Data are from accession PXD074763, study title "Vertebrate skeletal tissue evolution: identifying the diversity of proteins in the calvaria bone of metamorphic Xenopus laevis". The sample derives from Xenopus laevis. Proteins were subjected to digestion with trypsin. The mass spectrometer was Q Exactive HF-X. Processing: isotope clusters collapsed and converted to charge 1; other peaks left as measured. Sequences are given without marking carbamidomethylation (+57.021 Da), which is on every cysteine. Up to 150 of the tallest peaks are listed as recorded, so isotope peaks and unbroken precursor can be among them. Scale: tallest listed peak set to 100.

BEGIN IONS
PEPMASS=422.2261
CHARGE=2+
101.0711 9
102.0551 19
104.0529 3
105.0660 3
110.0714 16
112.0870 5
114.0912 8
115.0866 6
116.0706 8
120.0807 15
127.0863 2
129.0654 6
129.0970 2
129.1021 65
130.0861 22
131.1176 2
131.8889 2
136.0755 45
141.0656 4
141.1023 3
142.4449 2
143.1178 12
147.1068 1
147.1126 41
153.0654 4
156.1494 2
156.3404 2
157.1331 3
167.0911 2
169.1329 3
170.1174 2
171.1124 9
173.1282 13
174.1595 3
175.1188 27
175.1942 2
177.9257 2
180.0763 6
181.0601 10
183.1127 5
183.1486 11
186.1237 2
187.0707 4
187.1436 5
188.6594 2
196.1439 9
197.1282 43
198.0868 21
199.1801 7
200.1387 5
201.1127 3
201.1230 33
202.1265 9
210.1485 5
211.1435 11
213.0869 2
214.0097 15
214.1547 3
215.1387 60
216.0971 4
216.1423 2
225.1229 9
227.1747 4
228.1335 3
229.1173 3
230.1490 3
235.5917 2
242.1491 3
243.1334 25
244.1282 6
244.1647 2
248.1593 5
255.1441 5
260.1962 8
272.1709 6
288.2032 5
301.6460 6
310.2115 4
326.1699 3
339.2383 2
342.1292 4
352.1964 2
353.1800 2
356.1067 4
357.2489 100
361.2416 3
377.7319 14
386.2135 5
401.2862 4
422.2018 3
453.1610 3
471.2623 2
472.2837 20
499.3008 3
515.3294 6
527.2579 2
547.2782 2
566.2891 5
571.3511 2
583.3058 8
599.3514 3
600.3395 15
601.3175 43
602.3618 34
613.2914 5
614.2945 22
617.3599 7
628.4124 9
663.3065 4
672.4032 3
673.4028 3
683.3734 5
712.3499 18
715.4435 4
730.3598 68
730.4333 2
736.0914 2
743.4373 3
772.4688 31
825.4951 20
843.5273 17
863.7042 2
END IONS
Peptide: LEEDPLK (high, 99%)
Theoretical neutral mass: 842.4385 Da | Error: -1.1 ppm | Share of listed intensity explained: 39% | Cleavages seen: 5 of 6 | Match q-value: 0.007 | Protein: Alpha-2-antiplasmin isoform X1 (serpinf2.L, A0A1L8HD88) | Protein positions: 161-167 | Organism: Xenopus laevis | Neutral mass: 842.438 Da | Order not shown by the fragments: E3-D4
Explained peaks: 147.1126 [y1+], 260.1962 [y2+], 357.2489 [y3+], 601.3175 [y5+], 730.3598 [y6+], 243.1334 [b2+], 129.1021 [y1-H2O+], 130.0861 [y1-NH3+], 339.2383 [y3-H2O+], 583.3058 [y5-H2O+], 712.3499 [y6-H2O+], 225.1229 [b2-H2O+], 215.1387 [a2+], 326.1699 [int DPL], 342.1292 [int EDP], 102.0551 [E immonium], 216.1423 [a2+ M+1]